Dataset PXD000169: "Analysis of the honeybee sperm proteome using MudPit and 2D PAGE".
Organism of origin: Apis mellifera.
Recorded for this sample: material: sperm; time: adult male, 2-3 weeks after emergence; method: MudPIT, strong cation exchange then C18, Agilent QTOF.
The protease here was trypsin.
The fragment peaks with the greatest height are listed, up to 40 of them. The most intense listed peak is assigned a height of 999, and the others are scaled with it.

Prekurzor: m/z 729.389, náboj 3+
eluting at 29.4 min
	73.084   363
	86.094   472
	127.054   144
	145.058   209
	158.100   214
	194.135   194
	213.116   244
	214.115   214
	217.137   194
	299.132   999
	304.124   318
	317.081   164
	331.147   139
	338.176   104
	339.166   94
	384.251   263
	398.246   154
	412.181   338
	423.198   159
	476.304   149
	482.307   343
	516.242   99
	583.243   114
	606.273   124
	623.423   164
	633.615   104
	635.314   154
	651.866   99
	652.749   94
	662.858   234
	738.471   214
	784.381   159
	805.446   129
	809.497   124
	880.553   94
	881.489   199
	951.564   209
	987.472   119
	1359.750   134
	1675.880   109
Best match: NAIVLGGSDGFGFAAADHLLLK (0.90)
Modified residues: none; Elemental formula: C100H156N26O29; Calculated mass: 2185.1532 Da; Share of listed intensity explained: 26%; Cleavages seen: 9 of 21; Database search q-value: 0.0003; Source protein: 15-hydroxyprostaglandin dehydrogenase [NAD(+)] (100576781, A0A7M7IT45); Taxon: Apis mellifera; Observed mass: 2185.145 Da; Residues whose order the peaks leave open: N1-V4, G6-D9, F11-F13, H18-K22
Ion assignments:
86.094  imm. L/I
158.100  a2
738.471  y6
951.564  y9
623.423  y5
398.246  b4
476.304  y9++
1359.750  y13
809.497  y7
1675.880  y17
651.866  y12++
880.553  y8